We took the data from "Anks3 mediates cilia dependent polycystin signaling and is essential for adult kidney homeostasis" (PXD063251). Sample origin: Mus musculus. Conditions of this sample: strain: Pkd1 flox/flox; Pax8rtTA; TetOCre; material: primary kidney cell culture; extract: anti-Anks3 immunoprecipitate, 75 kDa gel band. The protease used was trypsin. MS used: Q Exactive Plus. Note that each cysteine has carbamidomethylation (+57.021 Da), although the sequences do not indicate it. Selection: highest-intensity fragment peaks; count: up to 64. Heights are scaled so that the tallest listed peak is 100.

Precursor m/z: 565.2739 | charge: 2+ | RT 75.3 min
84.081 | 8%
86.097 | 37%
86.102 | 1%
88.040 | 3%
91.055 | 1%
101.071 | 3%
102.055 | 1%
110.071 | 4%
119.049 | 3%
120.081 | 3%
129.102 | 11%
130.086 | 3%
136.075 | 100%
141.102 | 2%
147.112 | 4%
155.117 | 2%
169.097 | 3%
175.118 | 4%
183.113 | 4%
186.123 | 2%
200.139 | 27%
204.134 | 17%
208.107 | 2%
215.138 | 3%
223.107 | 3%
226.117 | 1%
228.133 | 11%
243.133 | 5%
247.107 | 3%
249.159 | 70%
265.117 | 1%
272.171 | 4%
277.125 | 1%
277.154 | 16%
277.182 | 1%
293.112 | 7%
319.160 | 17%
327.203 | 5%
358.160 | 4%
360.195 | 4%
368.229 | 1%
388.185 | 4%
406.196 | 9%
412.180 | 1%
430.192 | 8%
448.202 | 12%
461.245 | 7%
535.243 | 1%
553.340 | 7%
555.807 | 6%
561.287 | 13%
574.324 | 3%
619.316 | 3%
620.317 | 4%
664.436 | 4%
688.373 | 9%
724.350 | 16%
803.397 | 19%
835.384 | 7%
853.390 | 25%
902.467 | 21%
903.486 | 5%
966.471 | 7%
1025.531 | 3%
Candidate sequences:
1. YLEYLEDGK (near certain)
Mods: none
Elemental formula: C52H76N10O18
Calculated mass: 1128.5339 Da
Precursor error: -0.6 ppm
Intensity explained: 68%
Cleavages seen: 8 of 8
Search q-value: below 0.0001
Ions assigned:
imm(Y)	136.075
a2	249.159
imm(L/I)	86.097
y7	853.390
y2	204.134
y3	319.160
y6	724.350
b2	277.154
y5	561.287
y4	448.202
y1-H2O	129.102
b3	406.196
y4-H2O	430.192
imm(K-NH3)	84.081
y7-H2O	835.384
y8	966.471
int. EY	293.112
int. LE	243.133
b3-H2O	388.185
y1	147.112
int. LED	358.160
y1-NH3	130.086
imm(D)	88.040
int. LE-CO	215.138
y2-H2O	186.123
int. EY-CO	265.117
imm(E)	102.055